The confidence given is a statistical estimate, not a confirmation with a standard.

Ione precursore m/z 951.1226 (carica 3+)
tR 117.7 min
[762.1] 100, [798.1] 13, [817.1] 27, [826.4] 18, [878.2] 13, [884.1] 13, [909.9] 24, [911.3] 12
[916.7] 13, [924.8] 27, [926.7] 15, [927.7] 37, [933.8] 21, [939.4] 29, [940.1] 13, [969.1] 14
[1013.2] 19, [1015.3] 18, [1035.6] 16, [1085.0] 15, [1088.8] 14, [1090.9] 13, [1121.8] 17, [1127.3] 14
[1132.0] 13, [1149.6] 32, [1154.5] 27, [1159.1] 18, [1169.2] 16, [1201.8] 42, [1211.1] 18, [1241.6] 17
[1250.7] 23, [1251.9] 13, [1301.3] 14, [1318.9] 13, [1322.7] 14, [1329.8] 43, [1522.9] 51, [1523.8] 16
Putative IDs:
1. SK(+8.01)EIGTFETSIQPFEDC(+57.02)C(+57.02)TIFTPK(+8.01)	low
Peak identities:
  762.1 y12++
  1522.9 y12
  1329.8 b12
  1201.8 b11
  1149.6 y9
  817.1 y13-H2O++
  909.9 b16++
  1523.8 y12 iso1
  1088.8 b10

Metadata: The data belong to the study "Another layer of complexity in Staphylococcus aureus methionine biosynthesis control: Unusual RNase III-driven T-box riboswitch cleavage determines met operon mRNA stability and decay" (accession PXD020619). The sample analysed here came from Staphylococcus aureus subsp. aureus str. Newman. Proteins were digested with trypsin. The technique used to fragment the peptides was CID. Low-resolution MS/MS; allow 0.5 m/z on fragment masses.